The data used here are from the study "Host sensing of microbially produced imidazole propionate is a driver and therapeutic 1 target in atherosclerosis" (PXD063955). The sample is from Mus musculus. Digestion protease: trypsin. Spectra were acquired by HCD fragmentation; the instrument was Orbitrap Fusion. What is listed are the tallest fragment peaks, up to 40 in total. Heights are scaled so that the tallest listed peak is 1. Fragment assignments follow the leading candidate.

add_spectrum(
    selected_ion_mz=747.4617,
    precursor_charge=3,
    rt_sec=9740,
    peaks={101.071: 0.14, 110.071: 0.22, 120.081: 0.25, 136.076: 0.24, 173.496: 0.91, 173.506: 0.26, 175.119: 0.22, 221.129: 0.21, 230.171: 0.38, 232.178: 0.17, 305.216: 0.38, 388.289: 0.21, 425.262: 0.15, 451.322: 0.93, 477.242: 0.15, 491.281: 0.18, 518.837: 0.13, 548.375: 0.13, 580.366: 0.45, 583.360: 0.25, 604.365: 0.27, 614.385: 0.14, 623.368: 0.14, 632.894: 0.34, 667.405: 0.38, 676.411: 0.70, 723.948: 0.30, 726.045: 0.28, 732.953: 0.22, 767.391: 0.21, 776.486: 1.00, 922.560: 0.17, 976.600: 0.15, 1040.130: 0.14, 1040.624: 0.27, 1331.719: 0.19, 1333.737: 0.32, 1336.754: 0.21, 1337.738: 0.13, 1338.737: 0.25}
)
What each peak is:
305.216,whole tag
451.322,y1
518.837,b4²⁺
580.366,y2
583.360,b5²⁺
632.894,b6²⁺
667.405,b7-H2O²⁺
676.411,b7²⁺
723.948,b8-H2O²⁺
732.953,b8²⁺
776.486,y4
976.600,y6
Sequences that fit: {"[+304.2071]-GK[+304.2071]IEEVSLPVEK[+304.2071]": 0.99}
Modified residues: a TMTpro tag on the N-terminus, a TMTpro tag on K2 and a TMTpro tag on K12
Calculated mass: 2239.3609 Da
Protein: Protein arginine N-methyltransferase 3 (Prmt3, Q922H1)
Residues: 308-319
Taxon: Mus musculus
Measured neutral mass: 2239.363 Da